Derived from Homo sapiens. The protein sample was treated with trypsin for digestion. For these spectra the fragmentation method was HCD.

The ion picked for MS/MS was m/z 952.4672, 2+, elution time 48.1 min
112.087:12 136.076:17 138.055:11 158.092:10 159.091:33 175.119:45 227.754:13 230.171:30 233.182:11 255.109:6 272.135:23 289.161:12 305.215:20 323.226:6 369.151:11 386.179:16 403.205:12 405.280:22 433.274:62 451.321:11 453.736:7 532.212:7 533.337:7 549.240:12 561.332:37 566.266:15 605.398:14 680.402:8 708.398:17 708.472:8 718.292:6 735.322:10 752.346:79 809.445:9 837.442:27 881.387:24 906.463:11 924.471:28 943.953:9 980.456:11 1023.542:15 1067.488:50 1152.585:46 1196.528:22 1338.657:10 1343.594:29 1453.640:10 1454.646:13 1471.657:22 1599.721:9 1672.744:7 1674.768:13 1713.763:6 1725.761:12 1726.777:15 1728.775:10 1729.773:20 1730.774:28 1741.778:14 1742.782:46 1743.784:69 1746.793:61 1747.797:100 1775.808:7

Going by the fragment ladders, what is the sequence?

The precursor at m/z 952.4672, charge 2+, has a neutral mass of 1902.920 Da.

y ladder as read from the C-terminus, with water plus a proton (19.018) as the base:
y1 175.119: +156.101 = R
y2 289.161: +114.042 = N
y3 403.205: +114.044 = N
y4 566.266: +163.061 = Y
y5 752.346: +186.080 = W
y6 881.387: +129.041 = E
y7 980.456: +99.069 = V
y8 1067.488: +87.032 = S
y9 1196.528: +129.040 = E
y10 1343.594: +147.066 = F
y11 1471.657: +128.063 = Q
From: last y ion; to: whole peptide (MH+); difference: 432.27 = Q with the terminal +304.21

b ladder, read from the N-terminal end, beginning with a proton (1.007):
b1 433.274: +432.267 = Q with the terminal +304.21
b2 561.332: +128.058 = Q
b3 708.398: +147.066 = F
b4 837.442: +129.044 = E
b5 924.471: +87.029 = S
b6 1023.542: +99.071 = V
b7 1152.585: +129.043 = E
b8 1338.657: +186.072 = W

Match: [TMTpro]-QQFESVEWYNNR, calculated mass 1902.919 Da.

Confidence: 0.99
Assigned peaks:
y1: 175.119
y2: 289.161
y3: 403.205
y4: 566.266
y5: 752.346
y6: 881.387
y7: 980.456
y8: 1067.488
y9: 1196.528
y10: 1343.594
y11: 1471.657
b1: 433.274
b2: 561.332
b3: 708.398
b4: 837.442
b5: 924.471
b6: 1023.542
b7: 1152.585
b8: 1338.657
y1-NH3: 158.092
y2-NH3: 272.135
y3-NH3: 386.179
y4-NH3: 549.240
y5-NH3: 735.322
y11-H2O: 1453.640
b5-H2O: 906.463
a1: 405.280
a2: 533.337
a3: 680.402
a4: 809.445
parent-NH3++: 943.953
R-NH3 immonium: 112.087
Y immonium: 136.076
W immonium: 159.091
cleaved tag: 305.215
y11-H2O isotope: 1454.646